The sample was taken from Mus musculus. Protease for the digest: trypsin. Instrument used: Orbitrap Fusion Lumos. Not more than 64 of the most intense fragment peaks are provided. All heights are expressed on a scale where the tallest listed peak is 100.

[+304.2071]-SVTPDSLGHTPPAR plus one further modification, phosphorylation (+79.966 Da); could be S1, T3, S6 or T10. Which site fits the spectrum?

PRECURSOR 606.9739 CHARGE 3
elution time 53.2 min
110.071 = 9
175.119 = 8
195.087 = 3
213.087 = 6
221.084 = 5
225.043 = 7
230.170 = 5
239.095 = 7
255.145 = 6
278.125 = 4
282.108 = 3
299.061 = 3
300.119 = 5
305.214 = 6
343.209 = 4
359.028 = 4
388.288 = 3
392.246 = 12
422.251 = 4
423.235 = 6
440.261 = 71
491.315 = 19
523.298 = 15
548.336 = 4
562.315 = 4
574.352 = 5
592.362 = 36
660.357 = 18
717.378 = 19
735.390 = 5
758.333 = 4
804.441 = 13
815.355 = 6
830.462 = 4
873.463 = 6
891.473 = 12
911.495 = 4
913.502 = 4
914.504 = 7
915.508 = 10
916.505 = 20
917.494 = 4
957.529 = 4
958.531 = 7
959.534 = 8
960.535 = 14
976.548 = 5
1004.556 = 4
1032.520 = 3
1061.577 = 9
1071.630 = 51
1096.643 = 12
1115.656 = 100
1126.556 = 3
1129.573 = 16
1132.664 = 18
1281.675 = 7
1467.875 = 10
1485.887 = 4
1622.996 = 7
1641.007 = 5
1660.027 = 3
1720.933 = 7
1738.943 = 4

T10 is the modified position, so the peptide reads [+304.2071]-SVTPDSLGHT[+79.9663]PPAR. Fits T10, not S6: y7 at 815.355, b6 at 891.473 and b8 at 1061.577. The ions b3 at 592.362, b5 at 804.441 and b6 at 891.473 fit T10 and not T3. Fits T10, not S1: b2 at 491.315, b3 at 592.362 and b5 at 804.441.

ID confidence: confident
Peak identities:
H immonium 110.071
y1 175.119
GH internal 195.087
PD internal 213.087
PDS-H2O internal 282.108
PDS internal 300.119
intact tag 305.214
y3 343.209
b1 392.246
y4-H2O 422.251
y4-NH3 423.235
y4 440.261
b2 491.315
y5-H3PO4 523.298
b3-H2O 574.352
b3 592.362
y6-H3PO4 660.357
y7-H3PO4 717.378
y6 758.333
b5 804.441
y7 815.355
y8-H3PO4 830.462
b6-H2O 873.463
b6 891.473
y9-H3PO4 917.494
b7 1004.556
y10-H3PO4 1032.520
b8 1061.577
y11-H3PO4 1129.573
b10-H3PO4 1281.675